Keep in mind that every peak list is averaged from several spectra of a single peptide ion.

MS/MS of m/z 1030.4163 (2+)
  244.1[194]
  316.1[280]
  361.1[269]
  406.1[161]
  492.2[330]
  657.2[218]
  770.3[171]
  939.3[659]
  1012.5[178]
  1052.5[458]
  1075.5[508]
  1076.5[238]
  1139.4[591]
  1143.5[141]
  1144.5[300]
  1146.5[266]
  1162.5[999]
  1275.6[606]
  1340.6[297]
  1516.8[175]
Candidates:
1. EEM[Oxidation]DEALSSLNGM[Oxidation]EMEGR [0.85]
2. EEM[Oxidation]DEALSSLNGMEM[Oxidation]EGR [0.05]
PTMs: oxidation on M3 and oxidation on M13; Theoretical neutral mass: 2058.8180 Da; Matched intensity: 37%; Cleavages seen: 7 of 17; Residues the ladder does not order: E1-M3, E5-S8, N11-E14, E16-R18
Peak annotations, assuming the first: 361.1: y3; 492.2: y4; 939.3: y8; 1052.5: y9; 1139.4: y10; 770.3: y14^2; 406.1: b3

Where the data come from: The sample derives from Zea mays. Fragmented by HCD. Low-resolution MS/MS; allow 0.5 m/z on fragment masses.